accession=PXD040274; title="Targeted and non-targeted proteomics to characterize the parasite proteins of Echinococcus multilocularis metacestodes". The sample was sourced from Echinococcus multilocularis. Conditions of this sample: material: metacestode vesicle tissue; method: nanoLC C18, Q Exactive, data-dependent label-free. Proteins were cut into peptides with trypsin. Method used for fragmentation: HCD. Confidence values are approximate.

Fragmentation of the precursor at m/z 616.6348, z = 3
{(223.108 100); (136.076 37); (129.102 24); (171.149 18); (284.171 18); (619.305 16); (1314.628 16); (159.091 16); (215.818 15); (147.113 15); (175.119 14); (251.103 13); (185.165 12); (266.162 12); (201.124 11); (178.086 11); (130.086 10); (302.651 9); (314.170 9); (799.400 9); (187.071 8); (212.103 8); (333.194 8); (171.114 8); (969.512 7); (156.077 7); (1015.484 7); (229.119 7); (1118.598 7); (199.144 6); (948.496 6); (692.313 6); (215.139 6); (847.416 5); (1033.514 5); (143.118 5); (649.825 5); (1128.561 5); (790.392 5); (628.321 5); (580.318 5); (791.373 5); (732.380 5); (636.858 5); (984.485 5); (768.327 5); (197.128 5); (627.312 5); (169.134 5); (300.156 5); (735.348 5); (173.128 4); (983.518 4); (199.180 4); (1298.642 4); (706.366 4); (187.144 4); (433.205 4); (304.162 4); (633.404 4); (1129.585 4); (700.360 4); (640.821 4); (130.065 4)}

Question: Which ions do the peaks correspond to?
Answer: 147.113 is y1+ | 284.171 is y2+ | 627.312 is y5+ | 983.518 is y8+ | 1298.642 is y10+ | 649.825 is y10++ | 706.366 is y11++ | 799.400 is y13++ | 251.103 is b2+ | 129.102 is y1-H2O+ | 130.086 is y1-NH3+ | 266.162 is y2-H2O+ | 640.821 is y10-H2O++ | 790.392 is y13-H2O++ | 223.108 is a2+ | 173.128 is SI-CO internal | 187.071 is GE internal | 201.124 is SI internal | 229.119 is DL internal | 300.156 is GEI internal | 136.076 is imm Y | 159.091 is imm W

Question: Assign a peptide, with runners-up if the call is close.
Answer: SYGEIWESIRDLDHK - 0.99

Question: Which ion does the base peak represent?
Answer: It is a2+ at m/z 223.108: the first 2 residues (SY), charge 1+, minus CO.

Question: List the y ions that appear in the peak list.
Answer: y1, y2, y5, y8, y10, y11 and y13.